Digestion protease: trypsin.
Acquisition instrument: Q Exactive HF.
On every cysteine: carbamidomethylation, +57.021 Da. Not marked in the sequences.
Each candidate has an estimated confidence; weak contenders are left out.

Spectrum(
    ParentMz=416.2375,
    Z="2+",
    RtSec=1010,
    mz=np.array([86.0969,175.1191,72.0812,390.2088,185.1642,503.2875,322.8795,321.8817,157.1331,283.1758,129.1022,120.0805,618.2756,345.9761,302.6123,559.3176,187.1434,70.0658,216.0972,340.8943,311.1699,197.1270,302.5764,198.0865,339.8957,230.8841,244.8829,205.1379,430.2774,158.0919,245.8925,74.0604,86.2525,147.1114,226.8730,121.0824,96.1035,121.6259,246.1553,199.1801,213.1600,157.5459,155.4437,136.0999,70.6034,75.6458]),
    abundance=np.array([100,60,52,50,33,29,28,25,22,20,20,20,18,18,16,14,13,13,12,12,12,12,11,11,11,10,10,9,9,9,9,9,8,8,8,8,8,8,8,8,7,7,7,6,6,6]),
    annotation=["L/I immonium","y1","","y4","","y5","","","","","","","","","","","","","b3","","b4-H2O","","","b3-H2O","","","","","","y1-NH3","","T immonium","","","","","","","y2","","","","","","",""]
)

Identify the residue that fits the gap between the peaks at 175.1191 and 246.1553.
Taking the difference yields 71.0362, in agreement with alanine (A), residue mass 71.0371.

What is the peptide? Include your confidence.
GGTLIGSAR
Posterior probability: 0.98

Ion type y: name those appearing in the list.
y1, y2, y4 and y5.

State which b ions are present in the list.
b3.